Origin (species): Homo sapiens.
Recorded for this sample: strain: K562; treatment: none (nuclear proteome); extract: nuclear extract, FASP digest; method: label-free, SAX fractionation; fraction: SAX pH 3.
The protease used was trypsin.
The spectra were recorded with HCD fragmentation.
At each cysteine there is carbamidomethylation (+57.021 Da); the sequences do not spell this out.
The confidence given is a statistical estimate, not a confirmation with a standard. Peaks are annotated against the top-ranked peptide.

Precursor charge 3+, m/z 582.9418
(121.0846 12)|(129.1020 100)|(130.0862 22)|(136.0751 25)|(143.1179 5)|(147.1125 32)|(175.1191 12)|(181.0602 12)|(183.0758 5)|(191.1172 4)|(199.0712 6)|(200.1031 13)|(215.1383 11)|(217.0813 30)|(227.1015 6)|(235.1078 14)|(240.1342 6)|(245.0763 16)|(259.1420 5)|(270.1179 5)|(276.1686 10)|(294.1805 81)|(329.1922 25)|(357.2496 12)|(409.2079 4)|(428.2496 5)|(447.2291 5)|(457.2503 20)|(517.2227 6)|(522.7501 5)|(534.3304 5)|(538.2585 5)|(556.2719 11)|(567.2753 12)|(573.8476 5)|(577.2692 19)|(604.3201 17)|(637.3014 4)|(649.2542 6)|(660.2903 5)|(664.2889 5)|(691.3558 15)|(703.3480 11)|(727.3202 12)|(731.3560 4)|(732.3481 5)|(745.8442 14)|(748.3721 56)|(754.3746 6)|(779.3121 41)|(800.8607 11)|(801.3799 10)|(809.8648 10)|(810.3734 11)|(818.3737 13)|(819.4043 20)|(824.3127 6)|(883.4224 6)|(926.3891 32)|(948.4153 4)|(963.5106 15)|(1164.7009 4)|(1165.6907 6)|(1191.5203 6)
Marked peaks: y1 147.1125; y2 294.1805; y3 409.2079; y4 556.2719; y5 703.3480; y6 818.3737; y10²⁺ 660.2903; y13²⁺ 809.8648; b4 428.2496; b9²⁺ 522.7501; b12²⁺ 727.3202; b13²⁺ 800.8607; y1-H2O 129.1020; y1-NH3 130.0862; y2-H2O 276.1686; y4-H2O 538.2585; b2-H2O 240.1342; precursor-NH3³⁺ 577.2692; y13²⁺ M+1 810.3734
ID: KEGLKDEEDFFDFK, probable
Formula: C80H115N17O27; Monoisotopic mass: 1745.8148 Da; Mass error: -6.4 ppm; Share of listed intensity explained: 40%; Bonds covered: 8 of 13; Protein: PHD finger protein 20-like protein 1 (PHF20L1, A8MW92); Position in protein: 75-88; Protein's organism: Homo sapiens; Residues whose order the peaks leave open: E2-L4, K5-E8